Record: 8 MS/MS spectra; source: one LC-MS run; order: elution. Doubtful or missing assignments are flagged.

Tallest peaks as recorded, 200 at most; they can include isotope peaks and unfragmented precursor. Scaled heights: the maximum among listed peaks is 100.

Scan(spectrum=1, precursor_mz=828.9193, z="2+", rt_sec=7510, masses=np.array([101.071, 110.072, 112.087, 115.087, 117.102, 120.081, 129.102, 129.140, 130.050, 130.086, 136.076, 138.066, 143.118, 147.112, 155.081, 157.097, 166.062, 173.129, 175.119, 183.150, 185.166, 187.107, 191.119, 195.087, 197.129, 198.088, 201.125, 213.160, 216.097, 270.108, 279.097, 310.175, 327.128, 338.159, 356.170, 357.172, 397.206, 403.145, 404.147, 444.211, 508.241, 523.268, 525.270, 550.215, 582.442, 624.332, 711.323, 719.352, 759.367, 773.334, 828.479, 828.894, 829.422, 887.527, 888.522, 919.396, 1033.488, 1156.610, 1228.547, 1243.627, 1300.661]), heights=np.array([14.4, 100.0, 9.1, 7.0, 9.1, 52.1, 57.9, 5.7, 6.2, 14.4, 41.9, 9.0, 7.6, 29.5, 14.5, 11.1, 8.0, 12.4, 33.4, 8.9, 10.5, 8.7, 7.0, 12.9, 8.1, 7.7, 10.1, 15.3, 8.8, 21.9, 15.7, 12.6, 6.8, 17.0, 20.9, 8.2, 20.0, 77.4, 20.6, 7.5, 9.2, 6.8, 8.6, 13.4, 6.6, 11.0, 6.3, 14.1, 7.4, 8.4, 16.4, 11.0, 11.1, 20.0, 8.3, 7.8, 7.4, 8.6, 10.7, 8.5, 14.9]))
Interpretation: AFHGSGFSQIVQSYK at M+1
How sure: confident
Other candidates: none
Identified fragments: 147.112 [y1], 310.175 [y2], 397.206 [y3], 525.270 [y4], 624.332 [y5], 1156.610 [y10], 1243.627 [y11], 1300.661 [y12], 719.352 [y13 2+], 356.170 [b3], 919.396 [b9], 129.102 [y1-H2O], 130.086 [y1-NH3], 508.241 [y4-NH3], 338.159 [b3-H2O], 773.334 [b8-H2O], 191.119 [a2], 185.166 [internal-IV-CO], 195.087 [internal-HG], 198.088 [internal-SQ-H2O], 213.160 [internal-IV], 216.097 [internal-SQ], 101.071 [imm(Q)], 110.072 [imm(H)], 120.081 [imm(F)], 136.076 [imm(Y)], 357.172 [b3 isotope]

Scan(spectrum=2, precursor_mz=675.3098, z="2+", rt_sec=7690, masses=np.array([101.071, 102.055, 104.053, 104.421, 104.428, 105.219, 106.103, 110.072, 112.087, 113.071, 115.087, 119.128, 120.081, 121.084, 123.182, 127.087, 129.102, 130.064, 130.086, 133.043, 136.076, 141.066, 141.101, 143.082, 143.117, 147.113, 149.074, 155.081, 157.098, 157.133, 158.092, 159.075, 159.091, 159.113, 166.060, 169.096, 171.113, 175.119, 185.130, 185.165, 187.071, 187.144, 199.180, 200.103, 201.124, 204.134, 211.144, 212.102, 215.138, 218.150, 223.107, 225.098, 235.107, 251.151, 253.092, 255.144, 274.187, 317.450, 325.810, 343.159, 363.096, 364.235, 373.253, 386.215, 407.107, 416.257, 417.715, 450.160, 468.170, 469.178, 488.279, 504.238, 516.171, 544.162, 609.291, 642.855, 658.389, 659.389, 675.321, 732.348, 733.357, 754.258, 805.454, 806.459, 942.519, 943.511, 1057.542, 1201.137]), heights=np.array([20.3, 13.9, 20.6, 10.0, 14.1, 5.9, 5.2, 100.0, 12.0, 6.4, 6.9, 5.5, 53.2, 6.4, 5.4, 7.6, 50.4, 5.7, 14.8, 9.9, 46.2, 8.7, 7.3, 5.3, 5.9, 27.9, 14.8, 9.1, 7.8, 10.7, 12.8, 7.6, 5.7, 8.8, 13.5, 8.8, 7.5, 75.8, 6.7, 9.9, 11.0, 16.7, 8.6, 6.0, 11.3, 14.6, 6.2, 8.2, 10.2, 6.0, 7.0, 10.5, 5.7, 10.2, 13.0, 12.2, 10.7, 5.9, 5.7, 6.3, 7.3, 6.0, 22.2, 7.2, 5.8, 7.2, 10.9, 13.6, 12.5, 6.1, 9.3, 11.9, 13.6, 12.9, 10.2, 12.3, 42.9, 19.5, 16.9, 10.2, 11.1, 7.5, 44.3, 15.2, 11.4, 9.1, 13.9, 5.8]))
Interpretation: MC(cam)DHFGLDVVR at M+1
How sure: confident
Other candidates: none
Identified fragments: 175.119 [y1], 274.187 [y2], 373.253 [y3], 488.279 [y4], 658.389 [y6], 805.454 [y7], 942.519 [y8], 1057.542 [y9], 609.291 [y10 2+], 407.107 [b3], 544.162 [b4], 158.092 [y1-NH3], 516.171 [a4], 104.053 [imm(M)], 110.072 [imm(H)], 112.087 [imm(R-NH3)], 120.081 [imm(F)], 133.043 [imm(C(cam))], 121.084 [imm(F) isotope], 659.389 [y6 isotope], 806.459 [y7 isotope]

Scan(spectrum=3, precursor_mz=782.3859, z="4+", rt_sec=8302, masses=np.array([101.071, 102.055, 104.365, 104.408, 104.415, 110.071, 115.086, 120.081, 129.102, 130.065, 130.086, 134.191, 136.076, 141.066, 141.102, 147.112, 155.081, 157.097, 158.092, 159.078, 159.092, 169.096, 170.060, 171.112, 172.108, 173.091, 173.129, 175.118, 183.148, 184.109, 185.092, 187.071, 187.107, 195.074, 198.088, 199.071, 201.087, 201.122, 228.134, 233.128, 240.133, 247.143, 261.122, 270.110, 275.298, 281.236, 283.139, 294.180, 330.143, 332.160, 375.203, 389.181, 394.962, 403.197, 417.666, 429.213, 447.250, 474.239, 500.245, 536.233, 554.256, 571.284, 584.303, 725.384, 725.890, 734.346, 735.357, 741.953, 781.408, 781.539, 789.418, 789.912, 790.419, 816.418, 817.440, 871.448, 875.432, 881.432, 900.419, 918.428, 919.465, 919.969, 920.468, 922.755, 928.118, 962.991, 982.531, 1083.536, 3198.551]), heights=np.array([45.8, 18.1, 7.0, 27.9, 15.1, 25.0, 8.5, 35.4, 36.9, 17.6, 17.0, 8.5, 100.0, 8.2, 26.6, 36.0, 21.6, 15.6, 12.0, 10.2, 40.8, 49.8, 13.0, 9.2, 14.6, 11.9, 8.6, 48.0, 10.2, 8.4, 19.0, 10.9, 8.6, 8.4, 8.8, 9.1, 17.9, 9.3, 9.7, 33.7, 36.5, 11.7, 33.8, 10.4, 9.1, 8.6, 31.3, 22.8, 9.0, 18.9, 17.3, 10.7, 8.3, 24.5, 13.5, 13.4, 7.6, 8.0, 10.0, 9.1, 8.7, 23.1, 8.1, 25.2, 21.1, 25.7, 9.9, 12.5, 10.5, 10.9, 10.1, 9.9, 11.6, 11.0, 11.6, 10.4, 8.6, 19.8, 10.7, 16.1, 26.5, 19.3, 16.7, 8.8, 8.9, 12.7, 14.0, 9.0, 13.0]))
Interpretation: APYPAAYPSPGQ(deam)SPYQGSPARPHTQVPFR at M+1
How sure: possible
Other candidates: APYPAAYPSPGQSPYQGSPARPHTQVPFR at M+2 - unlikely
Identified fragments for the first candidate: 175.118 [y1], 725.384 [y13 2+], 789.418 [y14 2+], 919.465 [y16 2+], 962.991 [y17 2+], 169.096 [b2], 332.160 [b3], 429.213 [b4], 500.245 [b5], 571.284 [b6], 734.346 [b7], 918.428 [b9], 158.092 [y1-NH3], 900.419 [b9-H2O], 141.102 [a2], 240.133 [internal-PAA], 389.181 [internal-PYQ], 403.197 [internal-YPAA], 101.071 [imm(Q)], 110.071 [imm(H)], 120.081 [imm(F)], 136.076 [imm(Y)], 725.890 [y13 2+ isotope], 919.969 [y16 2+ isotope], 920.468 [y16 2+ 2nd isotope]

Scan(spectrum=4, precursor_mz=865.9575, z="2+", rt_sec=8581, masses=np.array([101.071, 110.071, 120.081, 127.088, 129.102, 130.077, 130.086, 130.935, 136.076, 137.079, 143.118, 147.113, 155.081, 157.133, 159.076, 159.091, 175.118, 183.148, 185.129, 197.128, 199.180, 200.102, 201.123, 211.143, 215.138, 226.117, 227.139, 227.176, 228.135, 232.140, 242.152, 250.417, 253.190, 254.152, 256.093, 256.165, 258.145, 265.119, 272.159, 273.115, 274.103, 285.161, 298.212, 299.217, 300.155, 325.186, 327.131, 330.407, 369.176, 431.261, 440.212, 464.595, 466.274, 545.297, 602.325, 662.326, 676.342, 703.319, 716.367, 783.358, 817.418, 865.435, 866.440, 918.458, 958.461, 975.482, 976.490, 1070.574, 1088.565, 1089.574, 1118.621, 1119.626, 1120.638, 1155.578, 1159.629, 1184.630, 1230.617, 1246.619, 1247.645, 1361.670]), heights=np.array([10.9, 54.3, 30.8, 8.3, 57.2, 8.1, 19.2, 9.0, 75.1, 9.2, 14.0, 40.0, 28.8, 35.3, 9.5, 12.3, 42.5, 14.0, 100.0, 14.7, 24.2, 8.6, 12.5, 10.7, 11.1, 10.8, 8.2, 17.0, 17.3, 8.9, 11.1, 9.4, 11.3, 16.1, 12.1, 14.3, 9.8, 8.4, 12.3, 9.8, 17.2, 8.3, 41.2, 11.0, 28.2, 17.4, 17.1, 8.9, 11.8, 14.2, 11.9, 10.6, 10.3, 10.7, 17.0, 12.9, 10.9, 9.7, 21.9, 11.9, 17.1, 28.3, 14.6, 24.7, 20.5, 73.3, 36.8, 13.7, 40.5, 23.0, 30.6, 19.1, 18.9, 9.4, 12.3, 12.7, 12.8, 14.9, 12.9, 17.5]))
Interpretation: LALADSALGTTNGNNGLK at M+1
How sure: confident
Other candidates: none
Identified fragments: 147.113 [y1], 431.261 [y4], 545.297 [y5], 602.325 [y6], 716.367 [y7], 817.418 [y8], 918.458 [y9], 975.482 [y10], 1088.565 [y11], 1246.619 [y13], 1361.670 [y14], 185.129 [b2], 298.212 [b3], 129.102 [y1-H2O], 130.086 [y1-NH3], 958.461 [y10-NH3], 1070.574 [y11-H2O], 466.274 [b5-H2O], 157.133 [a2], 242.152 [internal-ALG], 254.152 [internal-SAL-H2O], 256.093 [internal-ADS-H2O], 256.165 [internal-ALA], 272.159 [internal-SAL], 274.103 [internal-ADS], 300.155 [internal-LAD], 299.217 [b3 isotope], 976.490 [y10 isotope], 1089.574 [y11 isotope]

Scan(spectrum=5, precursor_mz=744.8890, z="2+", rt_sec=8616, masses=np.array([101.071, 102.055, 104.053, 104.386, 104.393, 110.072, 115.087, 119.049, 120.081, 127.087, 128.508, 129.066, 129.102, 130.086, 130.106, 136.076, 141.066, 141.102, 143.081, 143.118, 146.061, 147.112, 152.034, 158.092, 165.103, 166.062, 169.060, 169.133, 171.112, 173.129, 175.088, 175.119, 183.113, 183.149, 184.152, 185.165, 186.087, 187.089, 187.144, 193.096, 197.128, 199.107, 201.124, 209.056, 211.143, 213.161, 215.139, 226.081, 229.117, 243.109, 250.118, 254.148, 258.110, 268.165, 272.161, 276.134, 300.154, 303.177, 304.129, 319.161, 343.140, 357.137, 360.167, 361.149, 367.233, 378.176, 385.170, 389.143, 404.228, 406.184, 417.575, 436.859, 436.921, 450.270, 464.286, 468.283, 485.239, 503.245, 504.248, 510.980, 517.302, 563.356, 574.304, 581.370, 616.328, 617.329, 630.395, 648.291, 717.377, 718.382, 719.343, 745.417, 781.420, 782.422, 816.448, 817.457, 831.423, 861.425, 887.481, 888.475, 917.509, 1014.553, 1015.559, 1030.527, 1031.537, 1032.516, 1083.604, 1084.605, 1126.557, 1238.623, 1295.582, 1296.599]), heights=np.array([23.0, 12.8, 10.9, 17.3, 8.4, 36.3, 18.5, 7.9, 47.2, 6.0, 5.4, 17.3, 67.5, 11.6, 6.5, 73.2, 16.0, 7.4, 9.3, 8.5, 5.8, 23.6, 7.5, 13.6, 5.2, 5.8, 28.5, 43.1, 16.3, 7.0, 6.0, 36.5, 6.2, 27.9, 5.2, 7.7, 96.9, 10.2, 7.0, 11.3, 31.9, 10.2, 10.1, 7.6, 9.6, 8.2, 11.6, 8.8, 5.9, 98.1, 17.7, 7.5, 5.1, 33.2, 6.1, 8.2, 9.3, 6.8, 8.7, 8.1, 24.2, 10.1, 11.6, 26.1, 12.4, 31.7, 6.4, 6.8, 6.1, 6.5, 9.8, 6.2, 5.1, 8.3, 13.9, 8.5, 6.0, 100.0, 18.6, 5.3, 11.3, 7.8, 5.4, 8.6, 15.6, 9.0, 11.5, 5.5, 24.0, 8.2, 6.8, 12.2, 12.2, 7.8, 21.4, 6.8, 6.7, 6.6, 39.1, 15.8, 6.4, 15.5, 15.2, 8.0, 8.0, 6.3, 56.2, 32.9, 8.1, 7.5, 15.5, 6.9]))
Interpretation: GQGYPVAVTLPSGDK
How sure: confident
Other candidates: none
Identified fragments: 147.112 [y1], 319.161 [y3], 503.245 [y5], 616.328 [y6], 717.377 [y7], 816.448 [y8], 887.481 [y9], 1083.604 [y11], 186.087 [b2], 243.109 [b3], 129.102 [y1-H2O], 130.086 [y1-NH3], 485.239 [y5-H2O], 169.060 [b2-NH3], 226.081 [b3-NH3], 389.143 [b4-NH3], 158.092 [a2], 254.148 [internal-AVT-H2O], 268.165 [internal-PVA], 272.161 [internal-AVT], 357.137 [internal-PSGD], 367.233 [internal-PVAV], 468.283 [internal-PVAVT], 101.071 [imm(Q)], 136.076 [imm(Y)], 130.106 [y1-H2O isotope], 187.089 [b2 isotope], 504.248 [y5 isotope], 617.329 [y6 isotope], 718.382 [y7 isotope], 817.457 [y8 isotope], 1084.605 [y11 isotope]

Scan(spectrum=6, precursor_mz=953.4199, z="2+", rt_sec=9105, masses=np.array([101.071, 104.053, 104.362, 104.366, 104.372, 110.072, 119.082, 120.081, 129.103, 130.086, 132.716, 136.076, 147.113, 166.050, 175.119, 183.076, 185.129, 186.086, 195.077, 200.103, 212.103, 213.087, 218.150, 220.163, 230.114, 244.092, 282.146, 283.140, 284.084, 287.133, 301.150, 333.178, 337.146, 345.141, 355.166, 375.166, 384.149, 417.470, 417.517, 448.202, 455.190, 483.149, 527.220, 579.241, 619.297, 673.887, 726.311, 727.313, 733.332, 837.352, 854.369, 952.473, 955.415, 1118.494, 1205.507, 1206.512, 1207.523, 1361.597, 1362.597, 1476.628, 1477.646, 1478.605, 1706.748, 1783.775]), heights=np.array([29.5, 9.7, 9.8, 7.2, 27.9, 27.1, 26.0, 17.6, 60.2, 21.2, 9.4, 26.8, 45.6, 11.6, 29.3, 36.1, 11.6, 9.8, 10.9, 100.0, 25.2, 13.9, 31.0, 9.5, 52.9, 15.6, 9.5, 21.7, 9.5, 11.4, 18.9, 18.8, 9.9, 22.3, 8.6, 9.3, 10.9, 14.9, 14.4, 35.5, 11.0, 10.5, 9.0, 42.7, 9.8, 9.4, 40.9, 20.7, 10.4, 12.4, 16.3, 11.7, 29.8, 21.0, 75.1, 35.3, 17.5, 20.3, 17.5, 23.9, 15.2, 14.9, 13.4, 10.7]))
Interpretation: AQTQDGVSYTQFMDDAK at M+1
How sure: confident
Other candidates: none
Identified fragments: 147.113 [y1], 218.150 [y2], 333.178 [y3], 448.202 [y4], 579.241 [y5], 726.311 [y6], 854.369 [y7], 955.415 [y8], 1118.494 [y9], 1205.507 [y10], 1361.597 [y12], 1476.628 [y13], 200.103 [b2], 301.150 [b3], 129.103 [y1-H2O], 130.086 [y1-NH3], 837.352 [y7-NH3], 183.076 [b2-NH3], 283.140 [b3-H2O], 212.103 [internal-QT-H2O], 230.114 [internal-QT], 244.092 [internal-QD], 345.141 [internal-TQD], 101.071 [imm(Q)], 104.053 [imm(M)], 120.081 [imm(F)], 136.076 [imm(Y)], 727.313 [y6 isotope], 1206.512 [y10 isotope], 1207.523 [y10 2nd isotope], 1362.597 [y12 isotope]

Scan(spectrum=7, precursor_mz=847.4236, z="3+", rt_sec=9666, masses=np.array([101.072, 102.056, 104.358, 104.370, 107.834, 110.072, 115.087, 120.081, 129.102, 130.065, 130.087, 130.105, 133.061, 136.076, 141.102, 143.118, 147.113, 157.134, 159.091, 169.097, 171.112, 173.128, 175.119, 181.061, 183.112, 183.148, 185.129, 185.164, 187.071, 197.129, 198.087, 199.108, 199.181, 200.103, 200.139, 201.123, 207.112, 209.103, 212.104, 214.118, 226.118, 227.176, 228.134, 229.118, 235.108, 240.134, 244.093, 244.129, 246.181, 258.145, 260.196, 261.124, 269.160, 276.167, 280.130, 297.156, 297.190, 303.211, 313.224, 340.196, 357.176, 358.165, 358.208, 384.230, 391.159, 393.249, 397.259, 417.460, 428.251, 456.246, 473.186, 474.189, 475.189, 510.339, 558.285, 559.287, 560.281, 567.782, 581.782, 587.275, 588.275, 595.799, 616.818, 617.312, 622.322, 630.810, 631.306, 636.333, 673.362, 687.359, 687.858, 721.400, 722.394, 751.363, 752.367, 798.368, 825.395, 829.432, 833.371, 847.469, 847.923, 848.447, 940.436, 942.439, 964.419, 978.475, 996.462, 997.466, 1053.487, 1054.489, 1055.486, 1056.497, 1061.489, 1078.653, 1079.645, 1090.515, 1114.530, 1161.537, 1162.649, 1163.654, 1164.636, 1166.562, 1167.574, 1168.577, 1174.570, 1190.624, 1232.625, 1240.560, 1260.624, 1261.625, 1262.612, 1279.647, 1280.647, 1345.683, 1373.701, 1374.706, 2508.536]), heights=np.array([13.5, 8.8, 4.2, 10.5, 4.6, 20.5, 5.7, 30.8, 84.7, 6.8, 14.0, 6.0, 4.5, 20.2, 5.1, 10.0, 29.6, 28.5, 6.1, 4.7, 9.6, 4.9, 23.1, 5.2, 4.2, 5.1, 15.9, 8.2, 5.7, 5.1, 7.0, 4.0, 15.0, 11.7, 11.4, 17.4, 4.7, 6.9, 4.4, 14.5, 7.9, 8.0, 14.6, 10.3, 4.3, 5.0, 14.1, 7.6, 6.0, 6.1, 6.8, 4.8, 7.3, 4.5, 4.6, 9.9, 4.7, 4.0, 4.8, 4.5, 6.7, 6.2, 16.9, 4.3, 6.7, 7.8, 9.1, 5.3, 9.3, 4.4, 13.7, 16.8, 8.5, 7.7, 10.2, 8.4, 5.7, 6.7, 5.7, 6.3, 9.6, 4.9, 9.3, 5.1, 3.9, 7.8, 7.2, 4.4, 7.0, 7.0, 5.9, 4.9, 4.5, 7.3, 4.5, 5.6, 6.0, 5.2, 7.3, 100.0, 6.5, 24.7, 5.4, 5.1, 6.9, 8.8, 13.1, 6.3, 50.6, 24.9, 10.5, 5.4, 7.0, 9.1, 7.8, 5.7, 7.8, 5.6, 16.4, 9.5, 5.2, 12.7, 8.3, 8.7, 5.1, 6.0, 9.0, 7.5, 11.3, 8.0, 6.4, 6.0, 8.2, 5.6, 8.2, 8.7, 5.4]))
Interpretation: LAKDFEDRDAVLLGGSTDNEFVK at M+1
How sure: confident
Other candidates: none
Identified fragments: 147.113 [y1], 246.181 [y2], 393.249 [y3], 197.129 [y3 2+], 636.333 [y5], 751.363 [y6], 996.462 [y9], 1053.487 [y10], 1166.562 [y11], 1279.647 [y12], 185.129 [b2], 313.224 [b3], 428.251 [b4], 1090.515 [b9], 1260.624 [b11], 630.810 [b11 2+], 1373.701 [b12], 687.359 [b12 2+], 129.102 [y1-H2O], 130.087 [y1-NH3], 1262.612 [y12-NH3], 558.285 [b5-NH3], 157.134 [a2], 1232.625 [a11], 228.134 [internal-LGG], 391.159 [internal-NEF], 102.056 [imm(E)], 120.081 [imm(F)], 130.105 [y1-H2O isotope], 559.287 [b5-NH3 isotope], 631.306 [b11 2+ isotope], 687.858 [b12 2+ isotope], 752.367 [y6 isotope], 997.466 [y9 isotope], 1054.489 [y10 isotope], 1055.486 [y10 2nd isotope], 1056.497 [y10 3rd isotope], 1167.574 [y11 isotope], 1168.577 [y11 2nd isotope], 1261.625 [b11 isotope], 1280.647 [y12 isotope], 1374.706 [b12 isotope]

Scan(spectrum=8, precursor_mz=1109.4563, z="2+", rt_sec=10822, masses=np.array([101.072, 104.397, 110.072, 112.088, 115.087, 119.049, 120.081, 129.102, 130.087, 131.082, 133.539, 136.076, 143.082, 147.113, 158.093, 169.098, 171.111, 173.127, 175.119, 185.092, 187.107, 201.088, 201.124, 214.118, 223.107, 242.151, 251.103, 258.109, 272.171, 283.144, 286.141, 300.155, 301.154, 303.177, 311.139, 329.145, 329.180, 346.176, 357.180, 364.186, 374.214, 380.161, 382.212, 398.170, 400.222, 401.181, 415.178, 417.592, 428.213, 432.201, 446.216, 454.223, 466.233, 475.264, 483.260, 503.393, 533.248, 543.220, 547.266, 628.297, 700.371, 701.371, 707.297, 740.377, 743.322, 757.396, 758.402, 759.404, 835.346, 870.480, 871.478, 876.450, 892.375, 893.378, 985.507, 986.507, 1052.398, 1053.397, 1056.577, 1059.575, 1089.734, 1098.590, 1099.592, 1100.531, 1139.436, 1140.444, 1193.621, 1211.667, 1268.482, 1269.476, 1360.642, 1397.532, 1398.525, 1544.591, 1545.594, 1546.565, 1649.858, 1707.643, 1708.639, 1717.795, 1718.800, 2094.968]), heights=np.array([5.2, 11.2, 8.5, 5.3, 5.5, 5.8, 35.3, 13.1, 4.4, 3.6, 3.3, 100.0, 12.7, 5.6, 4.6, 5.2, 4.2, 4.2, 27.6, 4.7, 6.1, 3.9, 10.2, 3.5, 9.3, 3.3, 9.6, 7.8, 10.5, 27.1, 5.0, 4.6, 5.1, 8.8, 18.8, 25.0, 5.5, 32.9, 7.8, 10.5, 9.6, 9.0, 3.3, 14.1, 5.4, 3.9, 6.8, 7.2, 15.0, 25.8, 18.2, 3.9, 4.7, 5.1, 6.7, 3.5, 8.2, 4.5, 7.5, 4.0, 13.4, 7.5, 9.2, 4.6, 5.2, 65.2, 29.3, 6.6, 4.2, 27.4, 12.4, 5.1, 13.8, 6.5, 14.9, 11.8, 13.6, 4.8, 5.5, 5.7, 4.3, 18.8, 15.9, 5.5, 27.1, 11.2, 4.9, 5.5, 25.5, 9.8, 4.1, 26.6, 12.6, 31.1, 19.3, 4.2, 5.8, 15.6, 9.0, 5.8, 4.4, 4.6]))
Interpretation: LSYFYFEESC(cam)GQC(pam)TPC(cam)R
How sure: probable
Other candidates: none
Identified fragments: 175.119 [y1], 432.201 [y3], 533.248 [y4], 707.297 [y5], 835.346 [y6], 892.375 [y7], 1052.398 [y8], 1139.436 [y9], 1268.482 [y10], 1397.532 [y11], 1544.591 [y12], 1707.643 [y13], 201.124 [b2], 364.186 [b3], 158.093 [y1-NH3], 415.178 [y3-NH3], 346.176 [b3-H2O], 173.127 [a2], 223.107 [internal-SY-CO], 251.103 [internal-SY], 283.144 [internal-YF-CO], 311.139 [internal-YF], 380.161 [internal-SYF-H2O], 398.170 [internal-SYF], 101.072 [imm(Q)], 112.088 [imm(R-NH3)], 120.081 [imm(F)], 136.076 [imm(Y)], 893.378 [y7 isotope], 1053.397 [y8 isotope], 1140.444 [y9 isotope], 1269.476 [y10 isotope], 1398.525 [y11 isotope], 1545.594 [y12 isotope], 1708.639 [y13 isotope]

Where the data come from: Organism: Bordetella bronchiseptica. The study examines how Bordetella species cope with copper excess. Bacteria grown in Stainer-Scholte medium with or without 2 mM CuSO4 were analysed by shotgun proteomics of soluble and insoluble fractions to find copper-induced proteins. Digestion enzyme: trypsin. Tandem mass spectra were obtained on Q Exactive.